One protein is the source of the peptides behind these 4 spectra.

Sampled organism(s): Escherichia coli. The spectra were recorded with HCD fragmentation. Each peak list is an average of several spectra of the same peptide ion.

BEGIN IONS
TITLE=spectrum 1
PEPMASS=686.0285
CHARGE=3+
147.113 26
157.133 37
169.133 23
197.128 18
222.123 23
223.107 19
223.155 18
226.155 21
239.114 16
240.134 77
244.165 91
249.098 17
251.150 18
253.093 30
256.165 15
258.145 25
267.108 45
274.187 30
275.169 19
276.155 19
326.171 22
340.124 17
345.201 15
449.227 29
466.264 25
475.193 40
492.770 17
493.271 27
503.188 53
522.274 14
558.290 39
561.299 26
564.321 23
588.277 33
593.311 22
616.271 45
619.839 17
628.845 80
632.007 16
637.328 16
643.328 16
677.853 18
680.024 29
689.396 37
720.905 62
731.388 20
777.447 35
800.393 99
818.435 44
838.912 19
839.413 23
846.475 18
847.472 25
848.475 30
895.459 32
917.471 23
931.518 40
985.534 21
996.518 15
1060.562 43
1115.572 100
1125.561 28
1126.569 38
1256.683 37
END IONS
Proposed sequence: YSDHIALPVEIEKREEK
Confidence in the match: 0.99
Runners-up: none close
Ions assigned:
b7 800.393
y10(2+) 628.845
y12(2+) 720.905
b4 503.188
b5 616.271
y6 818.435
y8 1060.562
y7 931.518
a4 475.193
b10 M+1 1126.569
y10 1256.683
y5 689.396
y13(2+) 777.447
a5 588.277
DH internal 253.093
b8(2+) 449.227
prec-H2O(3+) 680.024
b10 1125.561
y1 147.113
y4 561.299
y2-H2O 258.145
y7(2+) 466.264
y14(3+) 564.321
PV-CO internal 169.133
PVE internal 326.171
a2 223.107
y2 276.155
HI internal 251.150
PV internal 197.128
HI-CO internal 223.155
SDH internal 340.124
y5(2+) 345.201
b9 996.518
y8-NH3(2+) 522.274

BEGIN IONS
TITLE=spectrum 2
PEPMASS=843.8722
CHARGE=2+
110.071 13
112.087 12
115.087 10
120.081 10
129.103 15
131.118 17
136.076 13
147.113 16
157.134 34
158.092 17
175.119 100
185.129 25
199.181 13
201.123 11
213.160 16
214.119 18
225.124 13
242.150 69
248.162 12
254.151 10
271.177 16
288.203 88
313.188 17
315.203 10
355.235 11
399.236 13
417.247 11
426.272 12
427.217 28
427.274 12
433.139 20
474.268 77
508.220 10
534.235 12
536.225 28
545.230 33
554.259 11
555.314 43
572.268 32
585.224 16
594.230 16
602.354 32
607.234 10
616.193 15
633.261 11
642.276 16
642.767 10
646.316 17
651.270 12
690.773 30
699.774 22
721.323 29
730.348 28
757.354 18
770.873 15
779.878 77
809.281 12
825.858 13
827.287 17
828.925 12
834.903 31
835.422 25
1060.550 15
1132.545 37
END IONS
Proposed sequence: ALSNPDLYEGDGELR with a potassium ion in place of a proton (+37.956 Da); the site is not settled
Confidence in the match: 0.99
Runners-up: none close
Ions assigned:
y1 175.119
y2 288.203
y4 474.268
a2 157.134
y5-NH3 572.268
b2 185.129
y7-H2O 757.354
y6 646.316
y1-NH3 158.092
y10-NH3(2+) 594.230
y11-H2O(2+) 642.276
y2-NH3 271.177
y3-H2O 399.236
imm. Y 136.076
imm. R-NH3 112.087
y11(2+) 651.270
y3 417.247
b3-H2O 254.151
y11-NH3(2+) 642.767

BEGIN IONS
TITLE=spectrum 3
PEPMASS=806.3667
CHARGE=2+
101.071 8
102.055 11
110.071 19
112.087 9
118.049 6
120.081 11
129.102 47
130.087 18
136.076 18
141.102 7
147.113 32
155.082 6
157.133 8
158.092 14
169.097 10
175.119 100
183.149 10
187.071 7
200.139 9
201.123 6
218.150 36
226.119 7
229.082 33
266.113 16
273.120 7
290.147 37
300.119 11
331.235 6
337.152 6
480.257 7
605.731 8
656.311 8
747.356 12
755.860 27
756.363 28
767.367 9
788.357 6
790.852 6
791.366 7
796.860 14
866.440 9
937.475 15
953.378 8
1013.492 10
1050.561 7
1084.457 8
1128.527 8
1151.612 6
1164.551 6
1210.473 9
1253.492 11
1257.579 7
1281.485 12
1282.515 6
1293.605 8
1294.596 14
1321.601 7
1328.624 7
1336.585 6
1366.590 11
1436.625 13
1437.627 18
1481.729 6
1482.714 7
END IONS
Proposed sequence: EGPAEDFANQEAIAK and a sodium ion in place of a proton (+21.982 Da), position not fixed by the fragments
Confidence in the match: 0.99
Runners-up: none close
Ions assigned:
y1-H2O 129.102
y2 218.150
y1 147.113
y1-NH3 130.087
b3-H2O 266.113
b12 1281.485
a1 102.055
a12 1253.492
imm. F 120.081
y9 1013.492
y2-H2O 200.139
y8 866.440
b11 1210.473
y12-NH3(2+) 656.311
imm. Q 101.071
y10 1128.527
y11 1257.579
y12 1328.624
b2 187.071
GPA internal 226.119
y14 1482.714
y3 331.235
b4-H2O 337.152
y2-NH3 201.123

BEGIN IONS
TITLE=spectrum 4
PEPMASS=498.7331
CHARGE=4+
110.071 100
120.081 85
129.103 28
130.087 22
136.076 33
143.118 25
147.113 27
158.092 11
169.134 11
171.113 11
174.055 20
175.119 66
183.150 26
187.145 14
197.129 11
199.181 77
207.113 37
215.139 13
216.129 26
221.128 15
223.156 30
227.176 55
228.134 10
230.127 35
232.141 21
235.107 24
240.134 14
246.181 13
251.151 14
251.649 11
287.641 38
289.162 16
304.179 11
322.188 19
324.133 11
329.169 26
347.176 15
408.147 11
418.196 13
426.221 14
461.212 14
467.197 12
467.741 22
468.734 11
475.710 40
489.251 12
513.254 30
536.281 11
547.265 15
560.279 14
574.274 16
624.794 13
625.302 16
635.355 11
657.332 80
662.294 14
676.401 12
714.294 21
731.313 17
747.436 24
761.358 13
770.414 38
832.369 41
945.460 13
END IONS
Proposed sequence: HIAHDFNDPLTW(+31.99)SHNR
Confidence in the match: 0.99
Runners-up: none close
Ions assigned:
imm. H 110.071
imm. F 120.081
y1 175.119
y6 832.369
b8(2+) 475.710
b5(2+) 287.641
b4(2+) 230.127
y4 513.254
a2 223.156
y5-NH3 714.294
b3 322.188
y2 289.162
b5 574.274
b2 251.151
LT-CO internal 187.145
y3 426.221
y7 945.460
LT internal 215.139
b7(2+) 418.196
b8-NH3(2+) 467.197
b3-H2O 304.179
AHD internal 324.133
LT-H2O internal 197.129
y1-NH3 158.092

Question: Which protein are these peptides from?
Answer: Chaperone protein HtpG (htpG, P0A6Z3).

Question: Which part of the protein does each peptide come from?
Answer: ALSNPDLYEGDGELR (50-64), YSDHIALPVEIEKREEK (200-216), HIAHDFNDPLTWSHNR (252-267), EGPAEDFANQEAIAK (384-398).

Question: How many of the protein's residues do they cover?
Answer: Coverage 10% (63/624 residues).